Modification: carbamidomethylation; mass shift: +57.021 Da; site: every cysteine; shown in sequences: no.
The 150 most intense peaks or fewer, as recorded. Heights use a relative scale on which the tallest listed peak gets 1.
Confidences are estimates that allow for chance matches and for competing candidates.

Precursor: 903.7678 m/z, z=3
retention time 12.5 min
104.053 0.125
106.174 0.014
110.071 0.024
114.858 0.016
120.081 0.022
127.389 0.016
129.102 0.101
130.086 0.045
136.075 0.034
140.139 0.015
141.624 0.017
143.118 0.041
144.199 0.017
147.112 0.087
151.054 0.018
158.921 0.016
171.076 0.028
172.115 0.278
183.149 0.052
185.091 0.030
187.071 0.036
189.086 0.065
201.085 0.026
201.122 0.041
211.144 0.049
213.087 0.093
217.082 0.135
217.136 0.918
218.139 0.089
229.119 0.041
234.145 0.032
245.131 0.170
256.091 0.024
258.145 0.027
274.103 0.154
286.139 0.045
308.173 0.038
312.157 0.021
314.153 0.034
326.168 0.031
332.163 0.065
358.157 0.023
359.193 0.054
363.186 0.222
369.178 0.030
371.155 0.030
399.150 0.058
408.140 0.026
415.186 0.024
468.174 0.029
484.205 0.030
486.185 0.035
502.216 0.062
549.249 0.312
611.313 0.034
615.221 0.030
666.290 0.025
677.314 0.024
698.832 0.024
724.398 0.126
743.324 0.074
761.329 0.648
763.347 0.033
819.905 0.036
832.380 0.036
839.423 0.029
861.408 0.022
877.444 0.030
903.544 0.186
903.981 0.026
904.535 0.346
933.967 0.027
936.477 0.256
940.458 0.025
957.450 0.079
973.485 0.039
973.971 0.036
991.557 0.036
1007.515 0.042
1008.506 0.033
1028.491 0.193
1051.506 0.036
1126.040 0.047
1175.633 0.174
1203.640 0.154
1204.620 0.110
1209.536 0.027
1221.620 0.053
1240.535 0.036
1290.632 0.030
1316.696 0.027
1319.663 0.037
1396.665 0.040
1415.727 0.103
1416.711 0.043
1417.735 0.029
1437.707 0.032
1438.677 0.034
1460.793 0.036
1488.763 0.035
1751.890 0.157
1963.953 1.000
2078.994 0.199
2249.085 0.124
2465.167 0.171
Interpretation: MISEGLDPDLLERPDAPVPDGESEK (confidence 99%)
Modifications: none
Molecular formula: C115H185N29O44S
Monoisotopic mass: 2708.2851 Da
Bond coverage: 14 of 24
Order taken from the database: M1-I2, G5-L6, P8-D9, L11-E12, R13-D15, P17-V18, P19-D20, G21-E22, S23-E24
Fragment ions: 1963.953 [y18+], 217.136 [a2+], 761.329 [y7+], 549.249 [y5+], 363.186 [y3+], 2078.994 [y19+], 1028.491 [y10+], 2465.167 [y23+], 245.131 [b2+], 1751.890 [y16+], 274.103 [internal-SEG], 217.082 [internal-SE], 724.398 [internal-PDLLER], 104.053 [imm M], 2249.085 [y21+], 129.102 [y1-H2O+], 213.087 [internal-DP], 218.139 [a2+ isotope], 147.112 [y1+], 957.450 [y9+], 743.324 [y7-H2O+], 332.163 [b3+], 189.086 [internal-SE-CO], 399.150 [internal-PDGE], 286.139 [internal-GLD], 130.086 [y1-NH3+], 229.119 [internal-LD], 201.122 [internal-IS], 1396.665 [y13+], 973.485 [y18-H2O++], 187.071 [internal-EG], 973.971 [y18-NH3++], 819.905 [y15++], 486.185 [internal-PDGES], 314.153 [b3-H2O+], 326.168 [internal-LDP], 615.221 [internal-PDGESE], 185.091 [internal-DP-CO], 369.178 [internal-VPDG], 258.145 [y2-H2O+], 256.091 [internal-SEG-H2O], 698.832 [y13++], 312.157 [internal-VPD]

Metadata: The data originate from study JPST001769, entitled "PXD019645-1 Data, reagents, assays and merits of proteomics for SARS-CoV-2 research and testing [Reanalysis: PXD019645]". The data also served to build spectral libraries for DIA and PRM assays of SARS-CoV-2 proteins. The peptides come from proteins digested with trypsin. Spectra from Orbitrap Fusion Lumos.